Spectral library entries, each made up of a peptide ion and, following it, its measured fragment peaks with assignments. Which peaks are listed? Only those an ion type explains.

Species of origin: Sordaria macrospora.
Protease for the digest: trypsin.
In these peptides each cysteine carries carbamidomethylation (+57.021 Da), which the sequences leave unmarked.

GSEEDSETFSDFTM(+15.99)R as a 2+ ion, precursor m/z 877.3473
127.050 20 b2-18
145.060 14 b2
175.119 13 y1
189.088 3 int. SE-28
199.071 16 int. SE-18
213.087 3 int. ET-18
217.082 16 int. SE
231.098 4 int. ET
241.081 17 int. EE-18
245.076 3 int. ED
256.093 42 b3-18
258.155 3 y2-64
259.092 22 int. EE
274.103 16 b3
300.118 3 int. SET-18
314.099 7 int. EDS-18
318.130 3 int. SET
322.155 8 y2
328.113 6 int. SEE-18
332.108 4 int. EDS
346.124 9 int. SEE
356.109 15 int. EED-18
359.206 9 y3-64
374.120 9 int. EED
375.151 4 a4
385.135 11 b4-18
403.145 12 b4
423.201 20 y3
461.151 7 int. SEED
500.160 13 b5-18
506.272 26 y4-64
518.177 10 b5
570.269 35 y4
587.188 10 b6-18
605.202 5 b6
621.299 16 y5-64
685.296 26 y5
708.331 46 y6-64
716.237 9 b7-18
734.246 5 b7
754.318 3 y6-18
772.329 85 y6
817.288 8 b8-18
835.287 6 b8
855.398 58 y7-64
919.396 78 y7
956.446 90 y8-64
964.353 4 b9-18
1002.431 7 y8-18
1020.445 100 y8
1085.487 47 y9-64
1131.467 9 y9-18
1149.481 37 y9
1172.523 57 y10-64
1218.504 11 y10-18
1236.514 51 y10
1287.545 50 y11-64
1333.538 9 y11-18
1351.546 40 y11
1416.595 13 y12-64
1480.591 12 y12
P(correct): 99%

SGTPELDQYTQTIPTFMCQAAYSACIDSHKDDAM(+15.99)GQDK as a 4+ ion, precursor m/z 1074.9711
328.165 10 int. PTF-18
340.187 5 int. PEL
346.175 9 int. PTF
447.217 8 y4
454.191 4 b5-18
455.212 11 int. PELD
472.200 5 b5
567.280 7 b6-18
583.267 6 int. PELDQ
585.284 11 b6
601.289 4 y6-64
665.289 12 y6
682.297 4 b7-18
700.315 5 b7
746.333 6 int. PELDQY
780.313 6 y7
810.358 9 b8-18
818.331 5 y14^2
828.365 9 b8
895.340 5 y8
897.380 5 y16^2
955.076 7 y25^3
973.426 13 b9-18
978.893 4 y17^2
991.437 13 b9
1092.475 5 b10
1105.464 4 y20-17^2
1193.997 6 y21^2
1202.517 6 b11-18
1220.530 6 b11
1247.525 8 y11
1303.583 38 b12-18
1321.585 22 b12
1416.663 22 b13-18
1423.081 5 y25-18^2
1434.656 7 b13
1793.704 9 y16
1956.805 16 y17
1963.832 6 y18-64
2027.847 28 y18
2034.860 6 y19-64
2098.872 32 y19
2209.886 10 y20-17
2226.913 9 y20
2322.953 7 y21-64
2386.960 25 y21
2518.010 27 y22
2665.041 15 y23
2766.096 10 y24
2799.153 8 y25-64
2845.119 27 y25-18
2863.177 100 y25
P(correct): 99%

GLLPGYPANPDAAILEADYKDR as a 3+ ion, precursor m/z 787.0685
171.113 29 b2
175.119 46 y1
284.196 10 b3
290.149 9 y2
400.230 33 y3-18
581.309 39 y4
696.338 9 y5
767.367 32 y6
896.409 63 y7
961.470 10 y17^2
1009.492 100 y8
1122.574 29 y9
1264.636 18 y11
1476.738 78 y13
1758.863 71 y16
P(correct): 99%

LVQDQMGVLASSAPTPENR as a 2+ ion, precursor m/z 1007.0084
169.097 2 int. AP
175.119 7 y1
185.165 11 a2
213.160 8 b2
228.134 3 int. VQ
244.093 17 int. QD
289.162 15 y2
341.216 11 b3
343.161 5 int. VQD
357.174 3 int. SAPT
372.152 14 int. QDQ
375.131 2 int. DQM
432.153 2 int. DQMG
456.247 12 b4
471.217 2 y9-17^2
498.232 6 y4-17
515.258 52 y4
567.284 4 b5-17
584.309 9 b5
695.341 3 y6-18
696.332 7 y6-17
697.322 3 b6-18
713.357 89 y6
715.342 10 b6
754.349 5 b7-18
755.344 8 b7-17
770.396 2 y15-18^2
772.359 11 b7
784.395 34 y7
853.414 8 b8-18
871.430 50 b8
892.417 3 y17-17^2
941.432 3 y9-17
958.458 80 y9
984.508 3 b9
1011.493 2 y10-18
1012.476 3 y10-17
1029.495 84 y10
1055.543 2 b10
1124.562 5 b11-18
1142.581 100 b11
1241.647 21 y12
1298.668 71 y13
1300.648 3 b13
1429.701 16 y14
1672.785 6 y16
P(correct): 99%